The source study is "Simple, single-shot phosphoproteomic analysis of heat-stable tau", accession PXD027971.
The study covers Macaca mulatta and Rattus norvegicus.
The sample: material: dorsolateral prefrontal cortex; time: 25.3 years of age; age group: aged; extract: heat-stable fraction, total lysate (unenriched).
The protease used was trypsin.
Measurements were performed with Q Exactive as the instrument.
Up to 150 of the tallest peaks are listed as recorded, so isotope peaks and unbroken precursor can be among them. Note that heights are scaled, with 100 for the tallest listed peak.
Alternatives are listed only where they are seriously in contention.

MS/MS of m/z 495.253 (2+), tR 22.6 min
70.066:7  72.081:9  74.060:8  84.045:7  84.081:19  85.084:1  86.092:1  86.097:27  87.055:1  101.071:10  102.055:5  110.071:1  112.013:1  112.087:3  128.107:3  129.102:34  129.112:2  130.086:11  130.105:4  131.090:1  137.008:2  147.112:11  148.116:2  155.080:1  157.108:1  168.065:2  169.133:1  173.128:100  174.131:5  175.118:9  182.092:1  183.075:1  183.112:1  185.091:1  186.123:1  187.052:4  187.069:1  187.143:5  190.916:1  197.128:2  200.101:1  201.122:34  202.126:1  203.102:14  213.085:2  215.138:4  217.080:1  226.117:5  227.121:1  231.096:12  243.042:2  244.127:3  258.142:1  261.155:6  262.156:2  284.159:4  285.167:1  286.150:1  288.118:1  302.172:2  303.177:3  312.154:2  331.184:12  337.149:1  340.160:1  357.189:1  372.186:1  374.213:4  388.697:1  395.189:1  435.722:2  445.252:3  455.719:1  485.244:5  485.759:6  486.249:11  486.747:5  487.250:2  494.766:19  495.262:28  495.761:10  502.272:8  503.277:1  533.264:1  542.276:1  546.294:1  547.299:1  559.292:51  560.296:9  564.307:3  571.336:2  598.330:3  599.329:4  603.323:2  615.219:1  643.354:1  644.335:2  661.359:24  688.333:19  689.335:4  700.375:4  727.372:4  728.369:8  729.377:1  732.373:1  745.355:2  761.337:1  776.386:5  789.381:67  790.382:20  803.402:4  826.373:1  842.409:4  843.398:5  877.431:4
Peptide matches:
1. TVTEGGAAQR, 99%
Mods: none | Calculated mass: 988.4938 Da | Intensity explained: 57% | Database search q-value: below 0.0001 | Residues the ladder does not order: T1-V2
Marked peaks: 173.128 (a2), 789.381 (y8), 559.292 (y6), 201.122 (b2), 790.382 (y8 iso1), 688.333 (y7), 203.102 (internal-TE-CO), 231.096 (internal-TE), 486.249 (prec-H2O++), 101.071 (imm Q), 175.118 (y1), 72.081 (imm V), 560.296 (y6 iso1), 74.060 (a1), 502.272 (y5), 84.045 (imm E-H2O), 102.055 (imm E), 485.244 (y5-NH3), 486.747 (prec-H2O++ iso1), 174.131 (a2 iso1), 689.335 (y7 iso1), 284.159 (b3-H2O), 374.213 (y3), 112.087 (imm R-NH3), 445.252 (y4), 303.177 (y2), 435.722 (y9-H2O++), 487.250 (prec-H2O++ iso2), 213.085 (internal-TE-H2O), 302.172 (b3), 129.112 (imm R), 288.118 (internal-TEG), 183.112 (b2-H2O), 200.101 (internal-AQ), 187.069 (internal-EG), 285.167 (y2-H2O), 286.150 (y2-NH3), 503.277 (y5 iso1), 202.126 (b2 iso1), 357.189 (y3-NH3), 157.108 (y1-H2O)